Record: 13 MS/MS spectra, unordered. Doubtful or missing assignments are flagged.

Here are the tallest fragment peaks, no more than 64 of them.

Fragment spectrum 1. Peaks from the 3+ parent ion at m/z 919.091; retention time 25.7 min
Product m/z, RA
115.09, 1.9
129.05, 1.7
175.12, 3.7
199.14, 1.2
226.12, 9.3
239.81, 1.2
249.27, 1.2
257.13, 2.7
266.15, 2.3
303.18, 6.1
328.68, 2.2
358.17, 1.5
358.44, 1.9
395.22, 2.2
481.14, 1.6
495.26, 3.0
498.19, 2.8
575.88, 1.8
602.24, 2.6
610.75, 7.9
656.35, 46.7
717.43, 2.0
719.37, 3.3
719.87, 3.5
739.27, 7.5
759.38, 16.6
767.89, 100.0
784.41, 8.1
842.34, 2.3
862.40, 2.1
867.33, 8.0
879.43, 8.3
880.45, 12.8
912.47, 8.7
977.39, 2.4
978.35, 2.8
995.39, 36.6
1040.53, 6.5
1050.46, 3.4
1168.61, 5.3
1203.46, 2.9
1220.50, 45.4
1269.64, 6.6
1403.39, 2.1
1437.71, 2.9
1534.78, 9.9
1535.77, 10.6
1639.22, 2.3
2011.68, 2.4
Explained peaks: y1 175.12, int QP 226.12, int QQ 257.13, int PPA 266.15, y2 303.18, y5++ 328.68, int TQQ 358.17, int PPATQ 495.26, b9++ 498.19, b11-NH3++ 602.24, b11++ 610.75, y5 656.35, y12++ 719.37, y12++ iso1 719.87, b7 739.27, y13-NH3++ 759.38, y13++ 767.89, y6 784.41, b8 867.33, y15++ 880.45, y7 912.47, b9-H2O 977.39, b9-NH3 978.35, b9 995.39, y8 1040.53, b11-NH3 1203.46, b11 1220.50, y10 1269.64, y12 1437.71, y13 1534.78, y13 iso1 1535.77
Proposed peptide: DENGHGEQQPQPPATQQQQPQQQR via the M+1 peak (good)
Share of listed intensity explained: 90%; Species: Homo sapiens; Order taken from the database: D1-E7, P10-Q11, P13-A14, T15-Q16, P20-Q22

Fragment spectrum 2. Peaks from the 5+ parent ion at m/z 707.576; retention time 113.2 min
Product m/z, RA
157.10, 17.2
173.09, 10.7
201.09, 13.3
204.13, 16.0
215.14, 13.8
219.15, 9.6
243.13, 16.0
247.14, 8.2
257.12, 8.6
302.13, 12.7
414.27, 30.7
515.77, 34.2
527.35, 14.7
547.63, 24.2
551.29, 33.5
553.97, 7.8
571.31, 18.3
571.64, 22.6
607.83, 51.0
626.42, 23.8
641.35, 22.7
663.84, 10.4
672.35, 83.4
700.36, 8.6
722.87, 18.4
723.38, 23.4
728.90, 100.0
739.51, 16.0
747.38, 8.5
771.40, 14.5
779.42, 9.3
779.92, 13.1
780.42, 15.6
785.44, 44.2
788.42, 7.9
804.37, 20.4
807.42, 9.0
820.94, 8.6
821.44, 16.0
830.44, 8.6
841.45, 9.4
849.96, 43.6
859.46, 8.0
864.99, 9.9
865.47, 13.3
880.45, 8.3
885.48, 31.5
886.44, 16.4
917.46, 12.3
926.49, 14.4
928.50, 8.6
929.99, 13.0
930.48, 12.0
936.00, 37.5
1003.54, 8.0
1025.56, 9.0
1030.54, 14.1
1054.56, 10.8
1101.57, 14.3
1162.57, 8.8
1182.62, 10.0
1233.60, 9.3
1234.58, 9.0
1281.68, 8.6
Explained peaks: int GV 157.10, int TA 173.09, int AE 201.09, y2 204.13, int LT 215.14, int LE 243.13, int NAA 257.12, int TAE 302.13, y10++ 515.77, y11++ 551.29, y12++ 607.83, y13-NH3++ 663.84, y13++ 672.35, y14++ 728.90, y7-NH3 771.40, y15++ 785.44, y16++ 849.96, y17++ 885.48, b9-H2O 886.44, y26+++ 926.49, y18++ 936.00, y10 1030.54, y11 1101.57
Proposed peptide: IGVGAPVYM[Oxidation]AAVLEYLTAEILELAGNAARDNKKG (good)
Share of listed intensity explained: 55%; Species: Homo sapiens; Order taken from the database: I1-Y8, M9-L16, G25-K32, K33-G34

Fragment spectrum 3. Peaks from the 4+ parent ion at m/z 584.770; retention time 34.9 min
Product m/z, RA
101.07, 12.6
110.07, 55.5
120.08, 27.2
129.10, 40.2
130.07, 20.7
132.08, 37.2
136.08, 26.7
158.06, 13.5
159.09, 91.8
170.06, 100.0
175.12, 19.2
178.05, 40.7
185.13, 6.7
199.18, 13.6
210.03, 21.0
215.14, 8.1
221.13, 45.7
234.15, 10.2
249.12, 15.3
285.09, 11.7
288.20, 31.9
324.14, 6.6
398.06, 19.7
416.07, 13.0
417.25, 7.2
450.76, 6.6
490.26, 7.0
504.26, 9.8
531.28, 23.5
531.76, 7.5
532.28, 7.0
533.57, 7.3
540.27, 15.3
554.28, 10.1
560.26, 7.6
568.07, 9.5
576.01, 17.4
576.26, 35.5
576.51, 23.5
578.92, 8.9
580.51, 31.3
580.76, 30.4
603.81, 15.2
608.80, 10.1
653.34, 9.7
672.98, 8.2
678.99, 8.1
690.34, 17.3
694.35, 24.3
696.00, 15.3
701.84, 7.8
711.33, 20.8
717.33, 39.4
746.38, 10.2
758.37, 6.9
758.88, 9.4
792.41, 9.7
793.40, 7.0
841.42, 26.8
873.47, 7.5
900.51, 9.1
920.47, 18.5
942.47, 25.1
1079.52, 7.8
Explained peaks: imm H 110.07, imm F 120.08, imm Y 136.08, imm W 159.09, y1 175.12, y2 288.20, y3 417.25, y4 531.28, y8++ 540.27, precursor-NH3++++ 580.51, precursor-NH3++++ iso1 580.76, y9++ 608.80, y15+++ 678.99, y5 694.35, y10++ 701.84, y16+++ 717.33, y11++ 758.37, y11++ iso1 758.88, y6 841.42, y7 942.47, y8 1079.52
Proposed peptide: WDDM[Oxidation]EKIWHHTFYNELR (firm)
Share of listed intensity explained: 41%; Order taken from the database: D3-K6

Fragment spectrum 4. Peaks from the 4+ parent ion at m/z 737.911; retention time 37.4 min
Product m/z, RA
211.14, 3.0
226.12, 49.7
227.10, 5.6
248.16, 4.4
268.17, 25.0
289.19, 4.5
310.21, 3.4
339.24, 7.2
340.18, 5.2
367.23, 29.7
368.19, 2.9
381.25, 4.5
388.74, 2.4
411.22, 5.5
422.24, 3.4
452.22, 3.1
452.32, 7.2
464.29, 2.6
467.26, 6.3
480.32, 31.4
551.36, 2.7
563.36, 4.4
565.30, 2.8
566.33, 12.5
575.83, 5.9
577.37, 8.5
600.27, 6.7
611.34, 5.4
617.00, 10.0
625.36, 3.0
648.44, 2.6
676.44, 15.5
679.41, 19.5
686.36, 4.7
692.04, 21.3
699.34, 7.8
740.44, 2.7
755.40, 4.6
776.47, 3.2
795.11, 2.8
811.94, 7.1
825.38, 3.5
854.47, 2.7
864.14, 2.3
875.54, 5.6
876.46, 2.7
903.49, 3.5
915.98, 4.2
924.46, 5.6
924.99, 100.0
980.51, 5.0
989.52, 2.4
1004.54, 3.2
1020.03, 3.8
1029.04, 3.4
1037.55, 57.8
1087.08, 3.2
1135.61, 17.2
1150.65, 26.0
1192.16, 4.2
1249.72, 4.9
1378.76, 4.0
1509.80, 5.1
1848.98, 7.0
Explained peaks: int LP 211.14, int QP 226.12, int PE 227.10, y2 248.16, int PAV 268.17, int VLP 310.21, int PAVV 367.23, b4 368.19, y3 411.22, int PVPQ 422.24, b5 467.26, int PAVVL 480.32, int PQPEI 565.30, b6 566.33, y10++ 575.83, int PAVVLP 577.37, int PEIME 600.27, y5 611.34, y16+++ 617.00, y11++ 625.36, b7 679.41, y18+++ 692.04, int PEIMEV 699.34, y13++ 755.40, b8 776.47, y21+++ 795.11, y14++ 811.94, y7 854.47, b9 875.54, y16-H2O++ 915.98, y16++ 924.99, y17-NH3++ 980.51, y18-NH3++ 1029.04, y18++ 1037.55, y19++ 1087.08, y20++ 1135.61, y10 1150.65, y21++ 1192.16, y11 1249.72, y12 1378.76, y13 1509.80, y16 1848.98
Proposed peptide: AQPAVVLPVPQPEIMEVPKAKDTVYTK (firm)
Share of listed intensity explained: 85%; Species: Homo sapiens; Order taken from the database: A1-A4, P10-Q11, P12-E13, P18-A20, K21-D22, T23-V24, T26-K27

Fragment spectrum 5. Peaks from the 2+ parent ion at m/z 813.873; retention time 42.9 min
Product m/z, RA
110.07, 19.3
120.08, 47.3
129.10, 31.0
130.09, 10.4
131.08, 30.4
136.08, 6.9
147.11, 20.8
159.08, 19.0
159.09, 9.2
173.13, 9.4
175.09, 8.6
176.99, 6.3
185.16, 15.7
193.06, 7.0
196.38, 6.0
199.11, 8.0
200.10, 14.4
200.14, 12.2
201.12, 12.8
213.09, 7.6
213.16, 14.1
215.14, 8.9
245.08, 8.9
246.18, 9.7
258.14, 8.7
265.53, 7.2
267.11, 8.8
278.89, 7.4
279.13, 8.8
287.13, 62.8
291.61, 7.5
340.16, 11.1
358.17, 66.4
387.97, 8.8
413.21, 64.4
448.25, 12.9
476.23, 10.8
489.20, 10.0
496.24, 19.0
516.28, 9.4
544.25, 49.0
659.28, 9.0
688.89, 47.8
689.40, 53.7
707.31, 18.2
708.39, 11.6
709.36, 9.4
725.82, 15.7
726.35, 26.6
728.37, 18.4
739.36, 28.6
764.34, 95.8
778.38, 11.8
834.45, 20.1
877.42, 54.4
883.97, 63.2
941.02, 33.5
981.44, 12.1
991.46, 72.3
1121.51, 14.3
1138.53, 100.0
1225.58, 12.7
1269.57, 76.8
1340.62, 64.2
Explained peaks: imm H 110.07, imm F 120.08, y1-H2O 129.10, y1-NH3 130.09, a2 131.08, imm Y 136.08, y1 147.11, b2 159.08, int AQ 200.10, y2-H2O 258.14, int HE 267.11, b3 287.13, b4-H2O 340.16, b4 358.17, y3 413.21, y8++ 496.24, y4 544.25, y5 707.31, y12-H2O++ 725.82, y6 764.34, y7 877.42, y8 991.46, y9-NH3 1121.51, y9 1138.53, y10 1269.57, y11 1340.62
Proposed peptide: SAQAMFNLGYMHEK (firm)
Share of listed intensity explained: 63%; Species: Homo sapiens; Order taken from the database: S1-A2, H12-E13

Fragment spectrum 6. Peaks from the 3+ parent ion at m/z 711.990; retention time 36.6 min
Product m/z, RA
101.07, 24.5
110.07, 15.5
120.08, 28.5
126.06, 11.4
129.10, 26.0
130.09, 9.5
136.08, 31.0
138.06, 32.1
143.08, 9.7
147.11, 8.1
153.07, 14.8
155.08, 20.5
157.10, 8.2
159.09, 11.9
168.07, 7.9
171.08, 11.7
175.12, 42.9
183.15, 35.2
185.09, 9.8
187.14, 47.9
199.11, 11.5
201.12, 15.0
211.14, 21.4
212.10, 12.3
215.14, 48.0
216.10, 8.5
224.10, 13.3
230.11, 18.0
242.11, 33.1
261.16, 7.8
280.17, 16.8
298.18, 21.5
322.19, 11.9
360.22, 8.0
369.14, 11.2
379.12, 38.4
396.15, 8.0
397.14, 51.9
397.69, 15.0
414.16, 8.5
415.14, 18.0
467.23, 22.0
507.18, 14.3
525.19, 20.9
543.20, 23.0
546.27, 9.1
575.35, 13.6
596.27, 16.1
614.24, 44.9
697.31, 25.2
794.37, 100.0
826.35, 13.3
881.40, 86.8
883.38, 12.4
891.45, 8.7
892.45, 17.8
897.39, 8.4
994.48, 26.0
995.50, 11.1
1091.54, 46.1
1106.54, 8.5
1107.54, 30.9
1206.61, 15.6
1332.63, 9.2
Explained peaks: imm Q 101.07, imm Y 136.08, int PG 155.08, int SP-CO 157.10, y1 175.12, int PL-CO 183.15, int SP 185.09, int TP 199.11, int LS 201.12, int PL 211.14, int TQ-H2O 212.10, int PGS-H2O 224.10, int TQ 230.11, int PGS 242.11, int SPL-H2O 280.17, int SPL 298.18, b4-H2O 397.14, y6++ 397.69, b4 415.14, y3 467.23, b5-H2O 525.19, b5 543.20, y9++ 546.27, y4 596.27, b6 614.24, y5 697.31, y6 794.37, y7 881.40, y8 994.48, y9 1091.54, y12 1332.63
Proposed peptide: [Gln->pyro-Glu]-QDSTQASTPGSPLSPTEYER (firm)
Share of listed intensity explained: 61%; Species: Homo sapiens; Order taken from the database: Q1-T4, S7-T8, P9-S11, Y18-E19

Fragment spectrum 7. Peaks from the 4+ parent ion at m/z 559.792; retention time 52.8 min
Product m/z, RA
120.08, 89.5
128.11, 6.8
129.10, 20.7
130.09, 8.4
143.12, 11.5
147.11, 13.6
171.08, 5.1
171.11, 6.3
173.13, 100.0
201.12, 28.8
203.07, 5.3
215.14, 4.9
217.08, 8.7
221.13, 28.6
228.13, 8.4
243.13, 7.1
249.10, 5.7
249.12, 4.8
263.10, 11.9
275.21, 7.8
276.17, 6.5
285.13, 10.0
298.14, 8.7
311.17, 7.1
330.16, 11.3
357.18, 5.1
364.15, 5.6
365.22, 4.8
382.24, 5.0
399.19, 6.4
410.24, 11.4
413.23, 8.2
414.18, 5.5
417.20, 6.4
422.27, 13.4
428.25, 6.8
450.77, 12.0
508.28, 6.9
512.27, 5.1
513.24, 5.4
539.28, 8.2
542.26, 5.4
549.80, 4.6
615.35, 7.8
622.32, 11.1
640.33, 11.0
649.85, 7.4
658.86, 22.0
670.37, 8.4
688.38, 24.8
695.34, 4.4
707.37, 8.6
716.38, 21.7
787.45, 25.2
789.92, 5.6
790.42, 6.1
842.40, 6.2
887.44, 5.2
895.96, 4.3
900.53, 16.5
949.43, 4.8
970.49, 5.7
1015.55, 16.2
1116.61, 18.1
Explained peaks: imm F 120.08, y1-H2O 129.10, y1-NH3 130.09, int GL-CO 143.12, y1 147.11, int GL 171.11, a2 173.13, b2 201.12, int DS 203.07, int LT 215.14, int TD 217.08, int TF-CO 221.13, int GGL 228.13, int LE 243.13, int TF 249.12, int FD 263.10, y2 275.21, int FK 276.17, int HF 285.13, int LTD 330.16, int GGLE 357.18, int TFD 364.15, b5-H2O 410.24, int HFK 413.23, int EHF 414.18, int DSLT 417.20, y3 422.27, b5 428.25, y7++ 450.77, y8++ 508.28, int VEHF 513.24, b6-H2O 539.28, y9-H2O++ 549.80, y10++ 615.35, b7-H2O 640.33, y11-H2O++ 649.85, y11++ 658.86, y5-H2O 670.37, y5 688.38, y12-H2O++ 707.37, y12++ 716.38, y6 787.45, y13++ 789.92, y13++ iso1 790.42, y15-H2O++ 895.96, y7 900.53, y8 1015.55, y9 1116.61
Proposed peptide: TVGGLETFDSLTDLVEHFKK (firm)
Share of listed intensity explained: 88%; Species: Homo sapiens; Order taken from the database: T1-V2, G3-L5, E6-T7, E16-H17

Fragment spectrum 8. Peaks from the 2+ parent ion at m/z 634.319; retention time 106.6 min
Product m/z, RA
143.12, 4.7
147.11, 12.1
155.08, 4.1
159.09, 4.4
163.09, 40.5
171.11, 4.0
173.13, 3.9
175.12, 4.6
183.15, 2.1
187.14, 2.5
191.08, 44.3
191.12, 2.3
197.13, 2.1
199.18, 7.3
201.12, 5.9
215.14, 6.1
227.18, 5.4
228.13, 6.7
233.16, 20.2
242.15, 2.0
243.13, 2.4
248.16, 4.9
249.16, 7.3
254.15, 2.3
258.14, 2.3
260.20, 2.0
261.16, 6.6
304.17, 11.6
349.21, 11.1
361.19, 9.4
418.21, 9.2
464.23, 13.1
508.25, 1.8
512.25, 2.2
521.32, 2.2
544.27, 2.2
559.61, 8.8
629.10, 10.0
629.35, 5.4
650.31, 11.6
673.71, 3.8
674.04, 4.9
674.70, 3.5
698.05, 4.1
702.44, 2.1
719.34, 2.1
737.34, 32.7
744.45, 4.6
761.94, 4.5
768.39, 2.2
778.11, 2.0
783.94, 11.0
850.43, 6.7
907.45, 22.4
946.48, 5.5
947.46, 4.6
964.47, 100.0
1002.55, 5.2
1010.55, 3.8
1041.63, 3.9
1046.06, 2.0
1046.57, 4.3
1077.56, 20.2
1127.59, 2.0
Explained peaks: int IG-CO 143.12, y1 147.11, imm W 159.09, a1 163.09, int IG 171.11, int LS-CO 173.13, b1 191.08, int LS 201.12, int IGG 228.13, y2 248.16, int GLS 258.14, b2 304.17, y3 349.21, b3 361.19, b4 418.21, y4 464.23, y5 650.31, y6-H2O 719.34, y6 737.34, y7 850.43, y8 907.45, y9 964.47, y10 1077.56
Proposed peptide: [Carbamyl]-FIGGLSWDTTK (firm)
Share of listed intensity explained: 67%; Species: Homo sapiens; Order taken from the database: none

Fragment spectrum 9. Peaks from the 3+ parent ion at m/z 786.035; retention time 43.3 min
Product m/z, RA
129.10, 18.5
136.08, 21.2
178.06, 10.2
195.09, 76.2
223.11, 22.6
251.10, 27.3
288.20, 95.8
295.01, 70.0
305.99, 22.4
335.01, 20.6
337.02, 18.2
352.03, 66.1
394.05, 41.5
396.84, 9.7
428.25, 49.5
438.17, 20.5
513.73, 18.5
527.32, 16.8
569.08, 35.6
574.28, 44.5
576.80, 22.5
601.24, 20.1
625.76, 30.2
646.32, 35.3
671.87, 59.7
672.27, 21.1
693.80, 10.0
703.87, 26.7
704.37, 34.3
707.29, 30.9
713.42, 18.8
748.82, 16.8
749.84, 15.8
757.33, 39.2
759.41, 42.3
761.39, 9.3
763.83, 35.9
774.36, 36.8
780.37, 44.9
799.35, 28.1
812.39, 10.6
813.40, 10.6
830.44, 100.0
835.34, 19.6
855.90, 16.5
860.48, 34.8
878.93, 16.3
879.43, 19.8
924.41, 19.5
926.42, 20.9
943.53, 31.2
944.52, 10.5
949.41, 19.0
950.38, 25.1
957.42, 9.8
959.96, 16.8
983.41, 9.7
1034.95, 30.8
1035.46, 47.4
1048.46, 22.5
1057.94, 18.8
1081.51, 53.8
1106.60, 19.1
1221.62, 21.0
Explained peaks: imm Y 136.08, b2 195.09, y2 288.20, b4 438.17, b5 601.24, b11++ 625.76, y5 646.32, b6 672.27, y12++ 703.87, y12++ iso1 704.37, b12++ 707.29, y6 759.41, y13++ 761.39, b13++ 763.83, precursor-NH3+++ 780.37, b14++ 799.35, y7 830.44, b7 835.34, b15++ 855.90, y8 943.53, b8 950.38, y16++ 959.96, b18++ 1034.95, b18++ iso1 1035.46, y18++ 1081.51, y9 1106.60, y10 1221.62
Proposed peptide: GHDQYAYDGKDYIALNEDLR (fair); alternatively GHN[Deamidated]QYAYDGKDYIALNEDLR (speculative); alternatively GHNQ[Deamidated]YAYDGKDYIALNEDLR (speculative)

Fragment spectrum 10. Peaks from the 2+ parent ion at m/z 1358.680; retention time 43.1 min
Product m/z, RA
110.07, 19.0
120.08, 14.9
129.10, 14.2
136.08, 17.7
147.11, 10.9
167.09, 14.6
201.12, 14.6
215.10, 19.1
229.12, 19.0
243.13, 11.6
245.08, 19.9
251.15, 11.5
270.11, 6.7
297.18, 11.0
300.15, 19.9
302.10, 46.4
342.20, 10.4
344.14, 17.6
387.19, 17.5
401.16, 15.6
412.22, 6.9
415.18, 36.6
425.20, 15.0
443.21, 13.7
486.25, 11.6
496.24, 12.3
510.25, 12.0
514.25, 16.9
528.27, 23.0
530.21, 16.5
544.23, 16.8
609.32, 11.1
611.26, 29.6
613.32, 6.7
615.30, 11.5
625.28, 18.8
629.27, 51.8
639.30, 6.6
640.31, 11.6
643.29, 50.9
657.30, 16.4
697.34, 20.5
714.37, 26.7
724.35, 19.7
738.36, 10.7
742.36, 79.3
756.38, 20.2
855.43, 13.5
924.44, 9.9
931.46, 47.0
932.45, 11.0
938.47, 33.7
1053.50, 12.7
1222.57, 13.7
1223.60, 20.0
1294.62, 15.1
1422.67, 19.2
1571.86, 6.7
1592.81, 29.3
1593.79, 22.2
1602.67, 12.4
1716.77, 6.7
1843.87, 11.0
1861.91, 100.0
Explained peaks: imm H 110.07, imm F 120.08, y1-H2O 129.10, imm Y 136.08, y1 147.11, a2 201.12, int VD 215.10, b2 229.12, int DE 245.08, int HL 251.15, int PGD 270.11, int EGL 300.15, int DEG 302.10, int VDE 344.14, int VDEG 401.16, int DEGL 415.18, b4-H2O 425.20, b4 443.21, b6-H2O 611.26, b6 629.27, a7 714.37, b7-H2O 724.35, b7 742.36, b8 855.43, y19++ 931.46, y8 938.47, y9 1053.50, y11 1223.60, y12 1294.62, y14 1422.67, y16 1592.81, y19-H2O 1843.87, y19 1861.91
Proposed peptide: EVVDEGLIPGDGLGAAGLDSSFYGHLK (good)
Share of listed intensity explained: 65%; Species: Homo sapiens; Order taken from the database: E1-V2, V3-D4, E5-G6, P9-D11, G12-L13, G14-A15, G17-L18, S20-L26

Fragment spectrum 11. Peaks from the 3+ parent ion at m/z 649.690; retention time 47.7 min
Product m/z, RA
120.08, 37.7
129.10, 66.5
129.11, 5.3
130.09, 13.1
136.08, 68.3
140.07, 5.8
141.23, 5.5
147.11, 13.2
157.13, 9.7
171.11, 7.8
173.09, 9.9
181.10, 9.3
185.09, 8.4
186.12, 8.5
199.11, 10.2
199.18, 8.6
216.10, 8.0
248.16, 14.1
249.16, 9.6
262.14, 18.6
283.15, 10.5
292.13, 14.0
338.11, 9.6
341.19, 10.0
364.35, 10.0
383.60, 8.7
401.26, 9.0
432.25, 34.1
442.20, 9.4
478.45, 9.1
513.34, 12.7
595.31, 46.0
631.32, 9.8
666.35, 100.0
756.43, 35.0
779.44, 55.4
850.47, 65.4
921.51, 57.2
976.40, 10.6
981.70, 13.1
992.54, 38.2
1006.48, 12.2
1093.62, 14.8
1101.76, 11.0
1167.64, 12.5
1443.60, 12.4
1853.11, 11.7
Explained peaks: y1-H2O 129.10, y1-NH3 130.09, imm Y 136.08, y1 147.11, int GL 171.11, int TA 173.09, int PT-H2O 181.10, int PT 199.11, y2 262.14, int AYG 292.13, int PTAA 341.19, y4 432.25, int NEPT 442.20, y5 595.31, y6 666.35, y7 779.44, y8 850.47, y9 921.51, y10 992.54
Proposed peptide: MRIINEPTAAAIAYGLDK (good)
Share of listed intensity explained: 66%; Species: Homo sapiens; Order taken from the database: M1-T8, G15-L16

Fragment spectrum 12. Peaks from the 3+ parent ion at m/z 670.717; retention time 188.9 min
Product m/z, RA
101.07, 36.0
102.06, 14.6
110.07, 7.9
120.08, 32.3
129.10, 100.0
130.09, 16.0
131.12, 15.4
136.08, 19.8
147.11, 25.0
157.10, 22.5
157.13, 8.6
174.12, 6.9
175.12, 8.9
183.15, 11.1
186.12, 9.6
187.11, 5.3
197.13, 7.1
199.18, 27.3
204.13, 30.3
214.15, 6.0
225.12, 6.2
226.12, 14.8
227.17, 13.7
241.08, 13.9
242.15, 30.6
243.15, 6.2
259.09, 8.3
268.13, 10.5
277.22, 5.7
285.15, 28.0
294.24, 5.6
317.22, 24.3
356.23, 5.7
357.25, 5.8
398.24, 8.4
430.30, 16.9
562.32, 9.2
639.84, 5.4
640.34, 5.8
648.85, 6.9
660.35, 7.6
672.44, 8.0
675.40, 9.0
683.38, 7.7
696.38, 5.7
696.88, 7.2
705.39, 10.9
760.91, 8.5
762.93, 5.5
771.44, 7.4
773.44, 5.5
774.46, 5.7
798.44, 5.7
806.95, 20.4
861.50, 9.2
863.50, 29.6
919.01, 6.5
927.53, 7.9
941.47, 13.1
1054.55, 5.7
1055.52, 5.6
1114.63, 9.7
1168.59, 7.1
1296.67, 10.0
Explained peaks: imm Q 101.07, imm E 102.06, a1 129.10, y1-NH3 130.09, y1 147.11, b1 157.10, y2-H2O 186.12, y2-NH3 187.11, int LL-CO 199.18, y2 204.13, int QL-CO 214.15, int LL 227.17, int EE-H2O 241.08, int QL 242.15, int EE 259.09, b2-NH3 268.13, b2 285.15, y3 317.22, int LNK 356.23, b3 398.24, y4 430.30, y6 672.44, y13++ 771.44, y14-NH3++ 798.44, y14++ 806.95, y15++ 863.50, y16-NH3++ 919.01, y16++ 927.53
Proposed peptide: [Carbamyl]-LQLAIRNDEELNKLLGK (firm)
Share of listed intensity explained: 62%; Order taken from the database: I5-L11, N12-K13

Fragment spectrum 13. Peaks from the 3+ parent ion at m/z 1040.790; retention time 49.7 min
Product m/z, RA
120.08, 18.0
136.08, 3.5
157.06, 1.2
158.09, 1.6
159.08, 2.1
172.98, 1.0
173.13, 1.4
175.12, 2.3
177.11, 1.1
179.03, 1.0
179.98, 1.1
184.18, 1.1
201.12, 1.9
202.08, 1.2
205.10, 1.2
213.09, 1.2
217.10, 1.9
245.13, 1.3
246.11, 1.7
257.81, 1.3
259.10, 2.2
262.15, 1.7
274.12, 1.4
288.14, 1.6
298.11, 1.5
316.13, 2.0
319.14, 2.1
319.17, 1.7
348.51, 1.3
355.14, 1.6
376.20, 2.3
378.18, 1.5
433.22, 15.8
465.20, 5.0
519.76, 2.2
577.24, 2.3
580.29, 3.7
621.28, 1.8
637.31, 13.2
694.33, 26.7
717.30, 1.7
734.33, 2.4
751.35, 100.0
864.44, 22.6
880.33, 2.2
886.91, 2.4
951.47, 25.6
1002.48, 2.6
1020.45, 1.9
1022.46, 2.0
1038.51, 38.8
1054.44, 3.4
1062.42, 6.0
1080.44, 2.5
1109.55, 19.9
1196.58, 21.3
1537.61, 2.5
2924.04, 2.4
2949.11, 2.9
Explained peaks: imm F 120.08, imm Y 136.08, y1-NH3 158.09, int SA 159.08, int SL-CO 173.13, y1 175.12, int FG-CO 177.11, int SL 201.12, int FG 205.10, y2-NH3 245.13, int SAS 246.11, int GGGS 259.10, y2 262.15, int GGGF 319.14, y3 319.17, y4 376.20, y5 433.22, y12++ 519.76, y6 580.29, y7 637.31, y8 694.33, y9-NH3 734.33, y9 751.35, y10 864.44, y22++ 886.91, y11 951.47, y12 1038.51, b11-H2O 1080.44, y13 1109.55, y14 1196.58
Proposed peptide: [Acetyl]-C[Carbamidomethyl]GRGGGGSFGYSYGGGSGGGFSASSLGGGFGGGSR (good)
Share of listed intensity explained: 85%; Species: Homo sapiens; Order taken from the database: C1-Y13, G14-F21

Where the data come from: The specimen is from Homo sapiens. Precursor fragmentation: HCD.